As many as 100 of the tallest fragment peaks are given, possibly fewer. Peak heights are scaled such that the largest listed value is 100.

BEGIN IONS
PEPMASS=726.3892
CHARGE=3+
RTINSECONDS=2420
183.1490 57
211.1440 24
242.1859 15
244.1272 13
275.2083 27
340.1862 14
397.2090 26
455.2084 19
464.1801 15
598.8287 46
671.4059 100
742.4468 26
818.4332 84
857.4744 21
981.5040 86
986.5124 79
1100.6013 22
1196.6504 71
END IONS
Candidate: LKIDGQYYPIEDAPALDKK
Estimated confidence: 90%
Elemental formula: C100H157N23O31; Calculated mass: 2176.1416 Da; Error: +1.9 ppm; Intensity explained: 94%; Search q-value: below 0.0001; From protein: UvrABC system protein A (uvrA, A0A0H3CB72); Residues: 181-199; Order taken from the database: L1-K2, I3-Y7, P9-I10, P14-D17
Fragment matches: y2 275.2083, y6 671.4059, y7 742.4468, y8 857.4744, y9 986.5124, y11 1196.6504, y11²⁺ 598.8287, b2 242.1859, b7 818.4332, b8 981.5040, int. PI-CO 183.1490, int. PI 211.1440, int. DK 244.1272, int. PIE 340.1862, int. PALD 397.2090, int. DGQY 464.1801

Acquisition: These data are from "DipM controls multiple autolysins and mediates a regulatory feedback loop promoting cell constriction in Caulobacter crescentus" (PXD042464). Origin (species): Caulobacter vibrioides. Conditions of this sample: strain: NA1000 derivative; material: cells; extract: anti-FLAG co-immunoprecipitation after formaldehyde crosslinking. Digestion protease: trypsin. Peptides were fragmented with HCD and the spectra were recorded on Q Exactive Plus.